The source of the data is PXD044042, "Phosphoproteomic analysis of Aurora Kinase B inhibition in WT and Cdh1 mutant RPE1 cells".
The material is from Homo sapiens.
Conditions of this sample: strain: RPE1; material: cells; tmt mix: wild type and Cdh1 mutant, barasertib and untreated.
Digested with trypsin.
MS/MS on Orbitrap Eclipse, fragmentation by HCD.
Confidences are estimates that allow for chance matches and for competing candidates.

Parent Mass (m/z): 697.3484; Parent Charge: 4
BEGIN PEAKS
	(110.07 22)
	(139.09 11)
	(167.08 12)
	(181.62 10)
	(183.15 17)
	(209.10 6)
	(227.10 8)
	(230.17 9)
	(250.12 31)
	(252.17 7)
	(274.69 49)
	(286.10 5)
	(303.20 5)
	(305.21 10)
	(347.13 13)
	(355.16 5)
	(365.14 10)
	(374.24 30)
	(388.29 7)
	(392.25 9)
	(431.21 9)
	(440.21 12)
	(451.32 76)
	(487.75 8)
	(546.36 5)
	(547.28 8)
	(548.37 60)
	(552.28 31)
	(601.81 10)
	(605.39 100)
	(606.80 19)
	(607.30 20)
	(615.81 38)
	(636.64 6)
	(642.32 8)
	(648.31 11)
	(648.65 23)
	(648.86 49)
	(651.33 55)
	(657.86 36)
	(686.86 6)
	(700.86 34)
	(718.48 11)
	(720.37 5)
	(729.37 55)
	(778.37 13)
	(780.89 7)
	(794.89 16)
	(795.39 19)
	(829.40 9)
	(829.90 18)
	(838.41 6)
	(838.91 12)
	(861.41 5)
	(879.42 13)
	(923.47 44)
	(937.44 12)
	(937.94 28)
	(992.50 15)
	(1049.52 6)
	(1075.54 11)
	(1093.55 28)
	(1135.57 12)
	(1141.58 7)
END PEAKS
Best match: [TMTpro]-SC[Carbamidomethyl]PETLTHAVGMSES[Phospho]PIGPK[TMTpro] (good, 85%); else [TMTpro]-SC[Carbamidomethyl]PETLTHAVGMS[Phospho]ESPIGPK[TMTpro] (speculative, 15%)
PTMs: a TMTpro tag on the N-terminus, carbamidomethylation on C2, phosphorylation on S15 and a TMTpro tag on K20 | Molecular formula: C104[13C]14H195N26[15N]4O40PS2 | Calculated monoisotopic mass: 2785.3677 Da | Mass error: -1.1 ppm | Share of listed intensity explained: 64% | Bonds covered: 16 of 19 | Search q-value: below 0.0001 | From protein: Tensin-3 (TNS3, Q68CZ2) | Species: Homo sapiens | Order not fixed by the main ion series: P3-E4, E14-P16
Fragment assignments, taking the likeliest candidate: H immonium = 110.07, internal HA = 209.10, internal PE = 227.10, y2++ = 274.69, y3++ = 303.20, whole tag = 305.21, b1 = 392.25, y1 = 451.32, y7-H2O++ = 547.28, y2 = 548.37, b2 = 552.28, y3 = 605.39, b8-H2O++ = 606.80, b8-H2O++ M+1 = 607.30, b8++ = 615.81, b9-H2O++ = 642.32, b9++ = 651.33, b10++ = 700.86, y4 = 718.48, b11-H2O++ = 720.37, b11++ = 729.37, b4 = 778.37, b12++ = 794.89, b12++ M+1 = 795.39, b13-H2O++ = 829.40, b13-H2O++ M+1 = 829.90, b13++ = 838.41, y13-NH3++ = 838.91, b5-H2O = 861.41, b5 = 879.42, b15-H3PO4++ = 937.44, b6 = 992.50, b7-H2O = 1075.54, b7 = 1093.55